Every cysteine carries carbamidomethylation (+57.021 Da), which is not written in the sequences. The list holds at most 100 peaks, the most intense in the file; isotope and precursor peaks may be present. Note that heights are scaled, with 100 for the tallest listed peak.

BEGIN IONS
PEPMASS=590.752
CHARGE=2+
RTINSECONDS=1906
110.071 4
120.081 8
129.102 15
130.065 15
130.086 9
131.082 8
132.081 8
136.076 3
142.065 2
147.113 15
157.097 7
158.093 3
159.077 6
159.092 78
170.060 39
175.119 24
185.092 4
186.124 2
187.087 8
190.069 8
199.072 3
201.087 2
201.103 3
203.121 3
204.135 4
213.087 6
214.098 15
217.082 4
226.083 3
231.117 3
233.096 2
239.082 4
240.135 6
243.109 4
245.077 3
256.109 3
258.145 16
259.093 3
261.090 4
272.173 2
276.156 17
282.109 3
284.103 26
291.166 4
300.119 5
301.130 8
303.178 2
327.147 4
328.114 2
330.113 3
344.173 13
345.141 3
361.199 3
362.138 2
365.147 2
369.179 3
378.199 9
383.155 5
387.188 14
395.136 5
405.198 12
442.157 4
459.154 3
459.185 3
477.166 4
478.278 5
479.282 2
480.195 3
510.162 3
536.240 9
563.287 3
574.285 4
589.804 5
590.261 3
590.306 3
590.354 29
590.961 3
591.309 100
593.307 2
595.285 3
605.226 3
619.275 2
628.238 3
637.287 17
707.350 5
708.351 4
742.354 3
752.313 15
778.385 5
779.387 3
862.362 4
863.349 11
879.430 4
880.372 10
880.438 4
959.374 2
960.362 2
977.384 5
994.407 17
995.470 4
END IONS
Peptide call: WNQDTMEQ[Deamidated]K, 99%
Chemical formula: C49H73N13O19S
Calculated mass: 1179.4866 Da
Explained intensity: 39%
Bonds covered: 8 of 8
Protein's organism: Homo sapiens
Order not fixed by the main ion series: none
Annotation: 129.102: y(1)-H2O | 130.086: y(1)-NH3 | 147.113: y(1) | 159.092: imm W | 258.145: y(2)-H2O | 276.156: y(2) | 284.103: b(2)-NH3 | 301.130: b(2) | 345.141: internal QDT | 362.138: internal TME | 387.188: y(3)-H2O | 405.198: y(3) | 459.185: internal NQDT | 477.166: internal DTME | 536.240: y(4) | 619.275: y(5)-H2O | 628.238: b(5)-NH3 | 637.287: y(5) | 752.313: y(6) | 862.362: y(7)-H2O | 863.349: y(7)-NH3 | 880.372: y(7) | 977.384: y(8)-NH3 | 994.407: y(8)
Apparently also in the isolation window: SPDTANDGFVR, charge 2, m/z 589.78; its peaks: 175.119: y(1) | 185.092: b(2) | 300.119: b(3) | 478.278: y(4) | 593.307: y(5) | 707.350: y(6) | 778.385: y(7) | 879.430: y(8)

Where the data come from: The sample originates from Homo sapiens. Conditions of this sample: clinical group: histologically normal; time: adult; material: testis; extract: basic reversed-phase peptide fractionation; method: basic reversed-phase fractionation, LTQ Orbitrap Elite; fraction: 15. Digestion was done with trypsin. Frag. method: HCD.